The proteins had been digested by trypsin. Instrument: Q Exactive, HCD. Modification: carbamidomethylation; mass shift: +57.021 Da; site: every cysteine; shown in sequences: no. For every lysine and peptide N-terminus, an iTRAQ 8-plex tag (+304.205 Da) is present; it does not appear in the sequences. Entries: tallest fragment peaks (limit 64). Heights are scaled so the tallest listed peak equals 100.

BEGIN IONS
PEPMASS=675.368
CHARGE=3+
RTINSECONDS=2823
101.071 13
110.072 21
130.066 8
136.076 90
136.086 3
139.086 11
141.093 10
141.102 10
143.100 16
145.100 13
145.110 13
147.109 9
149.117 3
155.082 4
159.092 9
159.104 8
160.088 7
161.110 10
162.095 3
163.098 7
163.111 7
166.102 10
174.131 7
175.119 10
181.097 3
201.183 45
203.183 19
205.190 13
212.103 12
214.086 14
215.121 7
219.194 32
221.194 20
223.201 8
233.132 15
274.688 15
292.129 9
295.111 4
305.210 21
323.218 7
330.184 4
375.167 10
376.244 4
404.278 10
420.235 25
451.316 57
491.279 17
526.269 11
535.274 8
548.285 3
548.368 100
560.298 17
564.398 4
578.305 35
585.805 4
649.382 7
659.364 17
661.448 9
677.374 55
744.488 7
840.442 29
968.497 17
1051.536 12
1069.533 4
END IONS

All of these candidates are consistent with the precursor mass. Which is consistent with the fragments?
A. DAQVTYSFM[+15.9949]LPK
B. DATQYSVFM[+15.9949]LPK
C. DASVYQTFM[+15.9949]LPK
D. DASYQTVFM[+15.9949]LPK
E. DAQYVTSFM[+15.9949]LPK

The answer is C, DASVYQTFM[+15.9949]LPK. Totals of matched b and y ions: 7 for A, 7 for B, 11 for C, 8 for D and 7 for E.

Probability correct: 0.99
What each peak is: {"imm(Q)": 101.071, "imm(Y)": 136.076, "y(2)(2+)": 274.688, "internal-YQ": 292.129, "internal-FM[+15.9949]": 295.111, "whole tag": 305.210, "b(1)": 420.235, "y(1)": 451.316, "b(2)": 491.279, "y(2)": 548.368, "b(3)-H2O": 560.298, "b(3)": 578.305, "a(4)": 649.382, "b(4)-H2O": 659.364, "y(3)": 661.448, "b(4)": 677.374, "y(4)-CH4SO": 744.488, "b(5)": 840.442, "b(6)": 968.497, "b(7)-H2O": 1051.536, "b(7)": 1069.533}